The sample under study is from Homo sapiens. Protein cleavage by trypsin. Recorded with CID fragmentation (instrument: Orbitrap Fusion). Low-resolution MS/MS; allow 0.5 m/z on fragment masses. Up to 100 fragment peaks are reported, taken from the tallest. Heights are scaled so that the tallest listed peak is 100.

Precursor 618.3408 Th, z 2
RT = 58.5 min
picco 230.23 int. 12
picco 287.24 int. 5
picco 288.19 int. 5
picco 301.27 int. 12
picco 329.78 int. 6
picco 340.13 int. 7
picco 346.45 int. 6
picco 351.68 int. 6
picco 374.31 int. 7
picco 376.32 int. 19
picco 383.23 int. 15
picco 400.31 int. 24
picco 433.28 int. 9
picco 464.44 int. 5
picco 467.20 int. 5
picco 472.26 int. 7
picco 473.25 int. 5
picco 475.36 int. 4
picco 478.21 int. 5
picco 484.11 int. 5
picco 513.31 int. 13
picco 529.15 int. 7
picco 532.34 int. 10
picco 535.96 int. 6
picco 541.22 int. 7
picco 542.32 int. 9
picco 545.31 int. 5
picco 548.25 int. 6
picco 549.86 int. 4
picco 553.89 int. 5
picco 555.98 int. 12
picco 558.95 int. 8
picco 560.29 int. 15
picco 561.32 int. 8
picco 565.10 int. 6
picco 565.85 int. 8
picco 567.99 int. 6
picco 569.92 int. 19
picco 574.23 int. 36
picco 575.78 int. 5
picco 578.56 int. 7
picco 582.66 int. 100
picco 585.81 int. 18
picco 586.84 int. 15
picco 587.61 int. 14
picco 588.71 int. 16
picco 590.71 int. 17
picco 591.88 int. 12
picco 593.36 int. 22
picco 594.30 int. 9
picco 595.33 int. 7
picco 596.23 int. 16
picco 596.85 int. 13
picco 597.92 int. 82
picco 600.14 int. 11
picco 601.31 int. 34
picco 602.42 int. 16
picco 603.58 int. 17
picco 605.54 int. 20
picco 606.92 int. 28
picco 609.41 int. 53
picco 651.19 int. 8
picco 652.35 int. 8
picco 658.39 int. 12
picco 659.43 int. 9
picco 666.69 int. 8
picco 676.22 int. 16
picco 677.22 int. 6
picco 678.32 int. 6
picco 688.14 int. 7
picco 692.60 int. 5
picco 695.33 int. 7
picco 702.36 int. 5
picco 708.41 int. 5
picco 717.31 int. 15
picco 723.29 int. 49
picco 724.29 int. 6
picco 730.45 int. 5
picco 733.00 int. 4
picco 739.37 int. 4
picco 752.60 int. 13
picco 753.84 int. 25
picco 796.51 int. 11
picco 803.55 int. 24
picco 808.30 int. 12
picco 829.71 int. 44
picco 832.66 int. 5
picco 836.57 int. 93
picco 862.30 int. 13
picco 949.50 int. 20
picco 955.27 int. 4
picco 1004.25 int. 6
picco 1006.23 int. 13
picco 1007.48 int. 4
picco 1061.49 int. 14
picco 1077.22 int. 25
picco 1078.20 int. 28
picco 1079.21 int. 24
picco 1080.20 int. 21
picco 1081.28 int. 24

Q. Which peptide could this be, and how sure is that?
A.
- [TMT6plex]-GSWYLPAGR, probability 0.99

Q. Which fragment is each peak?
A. b1 (287.24) | b2 (374.31) | y4-NH3 (383.23) | y4 (400.31) | y5 (513.31) | a3 (532.34) | b3-H2O (542.32) | b3 (560.29) | precursor-H2O²⁺ (609.41) | y6 (676.22) | y6 iso1 (677.22) | b4 (723.29) | b4 iso1 (724.29) | b5 (836.57) | y7 (862.30) | y8 (949.50) | b8 (1061.49)